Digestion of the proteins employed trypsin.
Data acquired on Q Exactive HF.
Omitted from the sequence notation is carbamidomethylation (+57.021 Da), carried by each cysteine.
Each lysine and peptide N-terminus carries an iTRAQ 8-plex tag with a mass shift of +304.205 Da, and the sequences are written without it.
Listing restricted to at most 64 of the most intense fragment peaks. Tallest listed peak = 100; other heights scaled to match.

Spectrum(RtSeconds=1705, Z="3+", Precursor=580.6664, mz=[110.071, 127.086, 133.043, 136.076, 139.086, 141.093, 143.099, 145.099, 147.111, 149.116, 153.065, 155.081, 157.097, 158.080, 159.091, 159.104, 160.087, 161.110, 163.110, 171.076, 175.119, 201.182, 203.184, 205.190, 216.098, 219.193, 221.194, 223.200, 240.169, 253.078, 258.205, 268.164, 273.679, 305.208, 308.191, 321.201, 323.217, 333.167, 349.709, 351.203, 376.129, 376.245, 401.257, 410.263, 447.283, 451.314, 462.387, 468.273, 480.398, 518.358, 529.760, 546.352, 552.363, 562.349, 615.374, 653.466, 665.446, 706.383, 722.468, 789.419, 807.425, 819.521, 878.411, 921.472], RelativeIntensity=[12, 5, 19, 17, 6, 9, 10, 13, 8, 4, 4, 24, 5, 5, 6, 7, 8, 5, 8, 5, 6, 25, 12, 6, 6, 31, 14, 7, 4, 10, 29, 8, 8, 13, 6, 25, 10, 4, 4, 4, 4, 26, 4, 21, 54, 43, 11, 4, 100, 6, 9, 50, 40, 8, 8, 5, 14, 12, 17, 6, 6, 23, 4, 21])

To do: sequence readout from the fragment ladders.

The 3+ precursor at m/z 580.6664 corresponds to a neutral mass of 1738.977 Da.

For the y series, read from the C-terminus and start from water plus a proton (19.018):
y1 451.314: +432.296 = K(+304.21)
y2 552.363: +101.049 = T
y3 665.446: +113.083 = L/I
y4 722.468: +57.022 = G
y5 819.521: +97.053 = P
Between the last y ion and the whole peptide (MH+): 920.46 = unidentified residues

b-ion series, N-terminus onward, starting at 1.007 (a proton):
b1 376.245: +375.238 = A with the terminal +304.21
b2 447.283: +71.038 = A
b3 546.352: +99.069 = V
b4 706.383: +160.031 = C(+57.02)
b5 807.425: +101.042 = T
b6 921.472: +114.047 = N

Answer: the peptide is AAVCTNPGLTK, with calculated mass 1738.986 Da. The steps do not tell L from I, so the letters chosen there are not shown by the ladders.

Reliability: secure, 99%
Marked peaks: 451.314 is y1, 552.363 is y2, 665.446 is y3, 722.468 is y4, 819.521 is y5, 410.263 is y5++, 376.245 is b1, 447.283 is b2, 546.352 is b3, 706.383 is b4, 807.425 is b5, 921.472 is b6, 401.257 is y5-H2O++, 789.419 is b5-H2O, 518.358 is a3, 268.164 is int(PGL), 376.129 is int(CTN), 133.043 is imm(C(cam))